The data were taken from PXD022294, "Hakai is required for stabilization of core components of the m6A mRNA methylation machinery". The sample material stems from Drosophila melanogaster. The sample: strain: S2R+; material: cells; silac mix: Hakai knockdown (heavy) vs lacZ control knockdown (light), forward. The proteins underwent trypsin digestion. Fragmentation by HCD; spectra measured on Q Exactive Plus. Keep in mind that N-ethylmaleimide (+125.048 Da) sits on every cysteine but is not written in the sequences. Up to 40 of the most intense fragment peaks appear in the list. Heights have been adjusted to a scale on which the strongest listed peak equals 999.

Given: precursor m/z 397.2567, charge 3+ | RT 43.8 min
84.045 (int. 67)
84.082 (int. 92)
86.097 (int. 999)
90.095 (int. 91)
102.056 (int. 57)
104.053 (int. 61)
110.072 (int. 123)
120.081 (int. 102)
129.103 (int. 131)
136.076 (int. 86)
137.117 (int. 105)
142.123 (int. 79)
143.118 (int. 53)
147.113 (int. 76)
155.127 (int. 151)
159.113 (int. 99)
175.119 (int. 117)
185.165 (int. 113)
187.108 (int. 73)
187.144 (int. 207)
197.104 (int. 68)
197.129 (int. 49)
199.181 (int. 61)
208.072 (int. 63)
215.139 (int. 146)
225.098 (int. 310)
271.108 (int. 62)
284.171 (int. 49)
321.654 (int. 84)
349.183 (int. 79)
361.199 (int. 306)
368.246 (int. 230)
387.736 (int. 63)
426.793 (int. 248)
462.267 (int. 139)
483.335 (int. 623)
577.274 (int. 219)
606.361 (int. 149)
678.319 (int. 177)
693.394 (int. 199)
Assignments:
y1	175.119
y7²⁺	426.793
y8²⁺	483.335
y9³⁺	368.246
b2	225.098
a2	197.104
int. PV	197.129
imm L/I	86.097
imm H	110.072
Peptide call: SHIIVIRPVR 90%
Molecular formula: C54H96N18O12; Calculated monoisotopic mass: 1188.7455 Da; Mass error: +2.3 ppm; Explained intensity: 45%; Bond coverage: 4 of 9; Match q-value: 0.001; Neutral mass: 1188.748 Da; Residues whose order the peaks leave open: I4-V9